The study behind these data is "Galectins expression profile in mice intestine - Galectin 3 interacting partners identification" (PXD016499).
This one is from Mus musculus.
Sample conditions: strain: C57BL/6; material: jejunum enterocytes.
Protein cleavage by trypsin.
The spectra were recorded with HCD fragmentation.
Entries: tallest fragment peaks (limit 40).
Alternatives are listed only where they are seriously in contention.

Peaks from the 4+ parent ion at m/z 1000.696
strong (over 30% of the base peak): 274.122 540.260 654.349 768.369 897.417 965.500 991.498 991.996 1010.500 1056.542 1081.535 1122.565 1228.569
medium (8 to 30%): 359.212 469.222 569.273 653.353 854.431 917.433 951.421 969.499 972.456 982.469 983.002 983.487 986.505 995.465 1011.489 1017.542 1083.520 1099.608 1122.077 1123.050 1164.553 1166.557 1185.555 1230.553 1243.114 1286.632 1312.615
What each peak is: [(469.222, "y3+ +M[Oxidation]FR"), (540.260, "y4+ +A"), (653.353, "y5+ +L"), (768.369, "y6+ +D"), (897.417, "y7+ +E"), (1010.500, "y8+ +L"), (1081.535, "y9+ +A"), (1228.569, "y10+ +M[Oxidation]"), (274.122, "b3+ +MAA"), (917.433, "b9+"), (951.421, "b18++"), (1017.542, "y9-CH4SO+")]
Matches: {"MAAISESNINLC[Carbamidomethyl]GSHC[Carbamidomethyl]GVSIGEDGPSQM[Oxidation]ALEDLAM[Oxidation]FR": "fairly confident, 90%"}
Mods: carbamidomethylation on C12, carbamidomethylation on C16, oxidation on M28 and oxidation on M35
Molecular formula: C163H263N47O60S5
Monoisotopic mass: 3998.7577 Da
Species: Mus musculus
Order not fixed by the main ion series: M1-A3, I4-I9, N10-V18, S19-Q27, M35-R37